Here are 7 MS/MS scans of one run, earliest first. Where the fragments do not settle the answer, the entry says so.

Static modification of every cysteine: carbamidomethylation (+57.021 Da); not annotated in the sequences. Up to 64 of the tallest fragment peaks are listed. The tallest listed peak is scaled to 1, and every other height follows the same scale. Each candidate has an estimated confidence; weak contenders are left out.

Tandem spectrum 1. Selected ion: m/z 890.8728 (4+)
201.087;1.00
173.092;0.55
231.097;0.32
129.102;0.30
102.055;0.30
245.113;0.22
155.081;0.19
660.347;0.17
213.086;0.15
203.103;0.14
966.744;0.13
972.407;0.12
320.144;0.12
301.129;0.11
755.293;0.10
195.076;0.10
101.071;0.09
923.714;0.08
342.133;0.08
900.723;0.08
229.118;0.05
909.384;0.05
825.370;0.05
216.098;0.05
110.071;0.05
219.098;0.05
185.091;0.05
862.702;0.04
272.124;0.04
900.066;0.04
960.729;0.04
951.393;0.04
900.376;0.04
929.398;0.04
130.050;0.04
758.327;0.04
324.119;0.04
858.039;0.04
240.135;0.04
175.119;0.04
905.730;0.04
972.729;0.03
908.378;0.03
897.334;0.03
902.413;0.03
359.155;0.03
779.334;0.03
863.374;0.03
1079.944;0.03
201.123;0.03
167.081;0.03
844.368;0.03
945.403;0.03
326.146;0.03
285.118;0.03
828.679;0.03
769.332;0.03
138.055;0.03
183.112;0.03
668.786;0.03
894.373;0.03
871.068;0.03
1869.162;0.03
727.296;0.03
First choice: AEASSGDHPTDTEMKEEQKSNTAGSQS(ph)QVETEA selected as M+1
Assignment confidence: 35%
Lower-ranked matches: AEASSGDHPTDTEMKEEQKSNTAGS(ph)QSQVETEA selected as M+1 [30%]; AEASSGDHPTDTEMKEEQKSNT(ph)AGSQSQVETEA selected as M+1 [15%]; AEASSGDHPTDTEMKEEQKS(ph)NTAGSQSQVETEA selected as M+1 [10%]
Localization is not certain.
Observed mass: 3559.462 Da (M+1 peak)
Explained peaks, assuming the first: b_2+ = 201.087; a_2+ = 173.092; Imm-E = 102.055; b_18++ = 972.407; y_3+ = 320.144; b_8+ = 755.293; Imm-Q = 101.071; int AGS = 216.098; Imm-H = 110.071; y_2+ = 219.098; b_3+ = 272.124; b_21+++ = 758.327; b_17++ = 908.378; b_4+ = 359.155; b_15++ = 779.334; b_20++ = 1079.944; a_8+ = 727.296

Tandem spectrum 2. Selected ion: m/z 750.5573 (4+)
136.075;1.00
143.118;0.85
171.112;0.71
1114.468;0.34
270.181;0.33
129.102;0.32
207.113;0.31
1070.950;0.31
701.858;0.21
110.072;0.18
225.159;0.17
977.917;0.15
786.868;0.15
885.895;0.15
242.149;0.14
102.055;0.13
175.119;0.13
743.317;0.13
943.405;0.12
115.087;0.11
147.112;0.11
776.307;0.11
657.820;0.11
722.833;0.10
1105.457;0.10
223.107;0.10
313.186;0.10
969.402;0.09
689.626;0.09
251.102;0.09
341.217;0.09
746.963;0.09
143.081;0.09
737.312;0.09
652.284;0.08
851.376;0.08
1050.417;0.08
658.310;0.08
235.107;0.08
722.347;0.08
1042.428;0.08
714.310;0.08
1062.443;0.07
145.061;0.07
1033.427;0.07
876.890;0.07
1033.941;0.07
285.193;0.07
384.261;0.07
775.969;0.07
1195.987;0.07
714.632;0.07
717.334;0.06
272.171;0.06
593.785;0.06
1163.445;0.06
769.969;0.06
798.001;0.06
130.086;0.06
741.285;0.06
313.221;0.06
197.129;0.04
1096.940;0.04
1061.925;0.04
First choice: GLVAAYS(ph)GESDS(ph)EEEQERGGPEREEK selected as M+1
Assignment confidence: 45%
Lower-ranked matches: GLVAAYSGES(ph)DS(ph)EEEQERGGPEREEK selected as M+1 [35%]; GLVAAY(ph)SGESDS(ph)EEEQERGGPEREEK selected as M+1 [10%]
Localization is not certain.
Observed mass: 2998.200 Da (M+1 peak)
Explained peaks, assuming the first: Imm-Y = 136.075; a_2+ = 143.118; b_2+ = 171.112; b_3+ = 270.181; y_1-H2O+ = 129.102; int AY-CO = 207.113; y_13++ = 786.868; y_15-H3PO4++ = 885.895; int VAA = 242.149; Imm-E = 102.055; y_16-H3PO4++ = 943.405; int AA-CO = 115.087; y_1+ = 147.112; y_11++ = 657.820; b_4+ = 341.217; int AA = 143.081; y_14++ = 851.376; int AY = 235.107; y_12++ = 722.347; y_10++ = 593.785; y_20-H3PO4++ = 1163.445; y_1-NH3+ = 130.086; a_4+ = 313.221

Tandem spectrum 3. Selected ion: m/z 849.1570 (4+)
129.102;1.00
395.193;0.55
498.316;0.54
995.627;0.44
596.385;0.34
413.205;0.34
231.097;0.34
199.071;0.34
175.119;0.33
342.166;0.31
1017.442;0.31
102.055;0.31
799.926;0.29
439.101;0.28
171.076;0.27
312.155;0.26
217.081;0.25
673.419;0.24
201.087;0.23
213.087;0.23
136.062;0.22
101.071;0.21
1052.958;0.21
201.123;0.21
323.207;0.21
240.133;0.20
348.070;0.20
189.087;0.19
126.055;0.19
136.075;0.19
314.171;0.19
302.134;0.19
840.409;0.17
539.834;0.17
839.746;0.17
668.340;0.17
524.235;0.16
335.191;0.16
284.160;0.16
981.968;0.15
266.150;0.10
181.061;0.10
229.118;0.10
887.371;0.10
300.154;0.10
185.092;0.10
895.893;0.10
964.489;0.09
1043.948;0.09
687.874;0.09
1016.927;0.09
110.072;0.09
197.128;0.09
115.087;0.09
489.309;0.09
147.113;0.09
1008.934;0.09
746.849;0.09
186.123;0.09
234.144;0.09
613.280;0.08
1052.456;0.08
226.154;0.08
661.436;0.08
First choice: ESLTEAEVATEKEGEDGDQPTT(ph)PPKPLKTSK selected as M+1
Assignment confidence: 85%
Lower-ranked matches: n/a
Chemical formula: C140H231N36O59P; Observed mass: 3392.599 Da (M+1 peak); Residues whose order the peaks leave open: E1-S2, L3-Q19, P20-T22, P23-K25, P26-K28
Explained peaks: y_1-H2O+ = 129.102; y_9++ = 498.316; y_9+ = 995.627; b_4-H2O+ = 413.205; b_2-H2O+ = 199.071; a_1+ = 102.055; b_3-H2O+ = 312.155; b_2+ = 217.081; y_6+ = 673.419; Imm-Q = 101.071; int PPK = 323.207; a_2+ = 189.087; int TEA = 302.134; y_10-H3PO4++ = 539.834; y_3+ = 335.191; int AEV = 300.154; y_12++ = 687.874; y_9-H2O++ = 489.309; y_1+ = 147.113; y_2+ = 234.144; b_6-H2O+ = 613.280; int PPKPLK = 661.436

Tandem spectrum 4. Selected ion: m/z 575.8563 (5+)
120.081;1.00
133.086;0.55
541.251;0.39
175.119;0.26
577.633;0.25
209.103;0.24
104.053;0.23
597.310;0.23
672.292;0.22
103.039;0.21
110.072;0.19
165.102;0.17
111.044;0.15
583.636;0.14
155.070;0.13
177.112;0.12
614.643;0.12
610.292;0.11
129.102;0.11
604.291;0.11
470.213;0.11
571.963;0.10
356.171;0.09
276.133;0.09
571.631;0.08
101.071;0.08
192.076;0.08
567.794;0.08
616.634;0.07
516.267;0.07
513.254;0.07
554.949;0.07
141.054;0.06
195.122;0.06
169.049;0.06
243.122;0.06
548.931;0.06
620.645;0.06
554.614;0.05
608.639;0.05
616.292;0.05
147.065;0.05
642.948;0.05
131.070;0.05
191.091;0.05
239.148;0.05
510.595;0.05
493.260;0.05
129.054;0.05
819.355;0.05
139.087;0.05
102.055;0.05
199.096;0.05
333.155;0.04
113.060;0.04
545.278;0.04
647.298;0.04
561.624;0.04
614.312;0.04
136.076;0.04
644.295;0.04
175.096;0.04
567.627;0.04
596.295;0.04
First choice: AHFNAMFQPSS(ph)PTRRPGFS(ph)PTSHR selected as M+2
Assignment confidence: 45%
Lower-ranked matches: AHFNAMFQPS(ph)S(ph)PTRRPGFSPTSHR selected as M+2 [15%]; AHFNAMFQPS(ph)SPTRRPGFS(ph)PTSHR selected as M+2 [10%]; AHFNAMFQPSS(ph)PT(ph)RRPGFSPTSHR selected as M+2 [5%]
Localization is not certain.
Observed mass: 2874.245 Da (M+2 peak)
Explained peaks, assuming the first: Imm-F = 120.081; b_5+ = 541.251; y_1+ = 175.119; b_2+ = 209.103; Imm-M = 104.053; y_5+ = 597.310; b_6+ = 672.292; Imm-H = 110.072; b_4+ = 470.213; b_3+ = 356.171; int FQ = 276.133; Imm-Q = 101.071; a_5+ = 513.254; y_16+++ = 642.948; b_2-H2O+ = 191.091; b_7+ = 819.355; int FNA = 333.155; a_6+ = 644.295

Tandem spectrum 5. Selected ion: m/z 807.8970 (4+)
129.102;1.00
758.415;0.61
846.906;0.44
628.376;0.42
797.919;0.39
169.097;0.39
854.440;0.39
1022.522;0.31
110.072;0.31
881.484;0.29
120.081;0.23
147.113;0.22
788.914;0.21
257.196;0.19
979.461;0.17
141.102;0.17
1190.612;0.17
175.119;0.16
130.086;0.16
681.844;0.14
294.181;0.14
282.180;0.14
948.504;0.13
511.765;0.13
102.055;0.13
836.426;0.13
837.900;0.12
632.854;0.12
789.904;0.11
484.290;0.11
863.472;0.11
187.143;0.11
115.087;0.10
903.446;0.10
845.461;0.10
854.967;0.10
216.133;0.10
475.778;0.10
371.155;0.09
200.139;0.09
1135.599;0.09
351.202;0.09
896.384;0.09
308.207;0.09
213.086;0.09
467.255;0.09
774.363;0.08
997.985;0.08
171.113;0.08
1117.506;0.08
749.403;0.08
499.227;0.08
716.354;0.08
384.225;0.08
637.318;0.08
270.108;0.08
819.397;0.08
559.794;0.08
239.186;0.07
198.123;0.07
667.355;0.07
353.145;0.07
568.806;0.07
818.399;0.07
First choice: AKGLNPDGTPALSTLGGFS(ph)PASKPSS(ph)PREVK selected as M+2
Assignment confidence: 85%
Lower-ranked matches: AKGLNPDGTPALSTLGGFS(ph)PASKPS(ph)SPREVK selected as M+2 [5%]
Localization is not certain.
Chemical formula: C134H222N38O50P2; Observed mass: 3227.559 Da (M+2 peak); Residues whose order the peaks leave open: A1-K2, G3-N5, P6-T9, P10-A11, S13-S19, P20-K23, P24-S26, P27-V30
Explained peaks, assuming the first: y_1-H2O+ = 129.102; y_16-H3PO4++ = 846.906; y_5+ = 628.376; b_9+ = 854.440; b_11+ = 1022.522; y_8-H3PO4+ = 881.484; b_3-H2O++ = 120.081; y_1+ = 147.113; y_8+ = 979.461; y_1-NH3+ = 130.086; y_12++ = 681.844; int PAL = 282.180; b_11++ = 511.765; Imm-E = 102.055; b_9-H2O+ = 836.426; y_12-H3PO4++ = 632.854; b_5+ = 484.290; y_17-H3PO4++ = 903.446; int PDGT = 371.155; b_2+ = 200.139; b_12+ = 1135.599; b_5-NH3+ = 467.255; y_13-H3PO4++ = 716.354; int PASK = 384.225; int PDG = 270.108; b_12-NH3++ = 559.794; y_15-H3PO4++ = 818.399

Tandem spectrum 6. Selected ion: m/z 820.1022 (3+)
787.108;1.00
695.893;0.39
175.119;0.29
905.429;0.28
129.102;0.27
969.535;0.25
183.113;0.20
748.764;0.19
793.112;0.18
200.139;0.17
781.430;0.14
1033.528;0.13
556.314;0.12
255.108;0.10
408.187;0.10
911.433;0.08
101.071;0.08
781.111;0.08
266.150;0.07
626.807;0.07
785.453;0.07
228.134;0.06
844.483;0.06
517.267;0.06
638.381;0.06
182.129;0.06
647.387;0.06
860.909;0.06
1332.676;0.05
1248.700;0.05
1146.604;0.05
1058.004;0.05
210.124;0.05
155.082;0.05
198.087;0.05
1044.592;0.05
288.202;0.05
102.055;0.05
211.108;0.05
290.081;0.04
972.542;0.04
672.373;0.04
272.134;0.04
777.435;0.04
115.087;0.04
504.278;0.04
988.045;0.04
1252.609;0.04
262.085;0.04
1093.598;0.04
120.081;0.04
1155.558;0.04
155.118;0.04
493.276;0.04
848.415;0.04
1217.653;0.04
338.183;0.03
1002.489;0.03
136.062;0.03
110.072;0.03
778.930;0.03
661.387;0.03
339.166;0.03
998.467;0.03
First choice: DRISSLPVSRPIS(ph)PSPSAILER selected as M+1
Assignment confidence: 90%
Lower-ranked matches: n/a
Chemical formula: C103H178N31O36P; Observed mass: 2457.285 Da (M+1 peak); Residues whose order the peaks leave open: I3-L6, P7-R10, P11-I12, P14-S15, P16-E21
Explained peaks: precursor-H3PO4+++ = 787.108; b_13-H3PO4++ = 695.893; y_1+ = 175.119; y_9+ = 969.535; y_21+++ = 781.430; b_10++ = 556.314; b_2-NH3+ = 255.108; y_7+ = 785.453; y_16-H3PO4++ = 844.483; y_12-H3PO4+ = 1248.700; y_20-H3PO4++ = 1044.592; Imm-E = 102.055; b_6+ = 672.373; b_2+ = 272.134; y_19-H3PO4++ = 988.045; y_20++ = 1093.598; b_12++ = 661.387

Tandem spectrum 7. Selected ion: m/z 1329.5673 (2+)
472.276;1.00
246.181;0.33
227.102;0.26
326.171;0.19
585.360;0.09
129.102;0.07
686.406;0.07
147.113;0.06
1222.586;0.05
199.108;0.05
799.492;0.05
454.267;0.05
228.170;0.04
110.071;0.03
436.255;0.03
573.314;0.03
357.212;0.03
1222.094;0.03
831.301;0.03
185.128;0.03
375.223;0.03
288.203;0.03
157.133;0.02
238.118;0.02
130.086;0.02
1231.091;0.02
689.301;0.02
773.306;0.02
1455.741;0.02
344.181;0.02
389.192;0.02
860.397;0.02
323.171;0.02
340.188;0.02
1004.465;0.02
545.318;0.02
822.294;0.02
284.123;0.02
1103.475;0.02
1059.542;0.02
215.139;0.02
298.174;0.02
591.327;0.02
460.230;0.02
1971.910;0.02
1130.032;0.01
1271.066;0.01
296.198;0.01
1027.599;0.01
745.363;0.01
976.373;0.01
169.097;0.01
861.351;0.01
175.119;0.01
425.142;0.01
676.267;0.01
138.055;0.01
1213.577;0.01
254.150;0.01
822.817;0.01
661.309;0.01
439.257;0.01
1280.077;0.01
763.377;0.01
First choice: ALS(ph)SLHGDDQDS(ph)EDEVLTIPEVK selected as M+1
Assignment confidence: 65%
Lower-ranked matches: ALSS(ph)LHGDDQDS(ph)EDEVLTIPEVK selected as M+1 [30%]
Localization is not certain.
Observed mass: 2657.120 Da (M+1 peak)
Explained peaks, assuming the first: y_4+ = 472.276; y_2+ = 246.181; int PE = 227.102; int PEV = 326.171; y_5+ = 585.360; y_1-H2O+ = 129.102; y_6+ = 686.406; y_1+ = 147.113; int PE-CO = 199.108; y_7+ = 799.492; b_5-H3PO4+ = 454.267; y_2-H2O+ = 228.170; Imm-H = 110.071; y_3-H2O+ = 357.212; b_15-H3PO4++ = 831.301; b_2+ = 185.128; y_3+ = 375.223; a_2+ = 157.133; y_1-NH3+ = 130.086; b_6+ = 689.301; int IPE = 340.188; y_18-H3PO4++ = 1004.465; int LT = 215.139; b_6-H3PO4+ = 591.327; y_9+ = 1027.599; b_9+ = 976.373; b_8+ = 861.351; int HGDD = 425.142; b_3-H3PO4+ = 254.150; a_6+ = 661.309; int IPEV = 439.257; precursor-H3PO4++ = 1280.077; b_8-H3PO4+ = 763.377

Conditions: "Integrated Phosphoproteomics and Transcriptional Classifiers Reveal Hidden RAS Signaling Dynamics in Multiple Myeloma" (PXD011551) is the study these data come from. Organism of origin: Homo sapiens. Experimental condition: health: multiple myeloma; strain: AMO-1; extract: phosphopeptide enrichment (Fe3+-IMAC). Protein digestion was performed with trypsin. Fragmentation: HCD; instrument: Q Exactive Plus.